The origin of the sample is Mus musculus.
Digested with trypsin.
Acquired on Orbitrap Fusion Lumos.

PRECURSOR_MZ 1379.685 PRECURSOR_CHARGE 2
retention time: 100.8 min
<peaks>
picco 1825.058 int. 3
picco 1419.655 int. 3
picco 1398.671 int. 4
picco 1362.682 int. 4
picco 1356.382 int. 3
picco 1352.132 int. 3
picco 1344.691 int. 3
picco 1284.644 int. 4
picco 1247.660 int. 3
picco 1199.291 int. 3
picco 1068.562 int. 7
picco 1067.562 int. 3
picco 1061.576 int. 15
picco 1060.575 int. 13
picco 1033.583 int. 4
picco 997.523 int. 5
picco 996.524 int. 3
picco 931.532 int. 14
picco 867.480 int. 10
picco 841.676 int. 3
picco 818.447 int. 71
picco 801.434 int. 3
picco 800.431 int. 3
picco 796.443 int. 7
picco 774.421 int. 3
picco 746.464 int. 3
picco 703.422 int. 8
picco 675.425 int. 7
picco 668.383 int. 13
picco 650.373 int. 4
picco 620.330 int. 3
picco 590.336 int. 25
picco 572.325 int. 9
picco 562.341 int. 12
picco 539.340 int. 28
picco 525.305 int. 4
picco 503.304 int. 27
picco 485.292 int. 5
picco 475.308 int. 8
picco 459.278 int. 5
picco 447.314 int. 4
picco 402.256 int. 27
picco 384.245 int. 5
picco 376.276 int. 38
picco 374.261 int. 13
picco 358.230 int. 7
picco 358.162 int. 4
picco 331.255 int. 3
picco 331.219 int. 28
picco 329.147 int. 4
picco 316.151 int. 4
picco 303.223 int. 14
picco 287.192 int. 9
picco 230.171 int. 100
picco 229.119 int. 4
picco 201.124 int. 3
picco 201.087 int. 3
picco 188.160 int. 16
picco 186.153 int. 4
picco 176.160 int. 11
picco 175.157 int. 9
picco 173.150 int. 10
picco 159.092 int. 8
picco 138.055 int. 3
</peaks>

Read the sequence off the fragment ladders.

Precursor: m/z 1379.685; charge: 2+; neutral mass: 2757.355 Da.

y series read C-terminus first; origin at water plus a proton (19.018):
y1 376.276: +357.258 = K(+229.16)
y2 539.340: +163.064 = Y
y3 668.383: +129.043 = E
y4 796.443: +128.060 = Q
y5 867.480: +71.037 = A
y6 996.524: +129.044 = E
y7 1067.562: +71.038 = A
Step from the final y ion to the whole peptide (MH+): 1690.80 = a gap, left open

Start at 1.007 (a proton) and follow the b series from the N-terminus:
b1 331.219: +330.212 = T with the terminal +229.16
b2 402.256: +71.037 = A
b3 503.304: +101.048 = T
b4 590.336: +87.032 = S
b5 703.422: +113.086 = L/I
b6 818.447: +115.025 = D
b7 931.532: +113.085 = L/I
b8 1060.575: +129.043 = E

The complement of y 1067.562 lies 631.23 from b 1060.575: a gap, left open

Sequence with mass gaps: [+229.1629]-TATSLDLE[gap 631.23]AEAQEYK[+229.1629]. Any L could be I.

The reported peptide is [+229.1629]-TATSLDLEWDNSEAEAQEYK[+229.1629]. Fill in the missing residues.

The gap of 631.23 is WDNSE, calculated 631.224.
Its calculated mass is 2757.339 Da, and the precursor gives 2757.355.

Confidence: confident
Peaks accounted for: 159.092 = Imm-W, 201.087 = internal EA, 201.124 = internal SL, 229.119 = internal LD, 230.171 = tag ion, 303.223 = a1, 316.151 = internal SLD, 329.147 = internal EAQ, 331.219 = b1, 358.162 = internal DLE, 374.261 = a2, 376.276 = y1, 384.245 = b2-H2O, 402.256 = b2, 475.308 = a3, 485.292 = b3-H2O, 503.304 = b3, 539.340 = y2, 562.341 = a4, 572.325 = b4-H2O, 590.336 = b4, 650.373 = y3-H2O, 668.383 = y3, 675.425 = a5, 703.422 = b5, 796.443 = y4, 800.431 = b6-H2O, 801.434 = b6-H2O isotope, 818.447 = b6, 867.480 = y5, 931.532 = b7, 996.524 = y6, 1060.575 = b8, 1061.576 = b8 isotope, 1067.562 = y7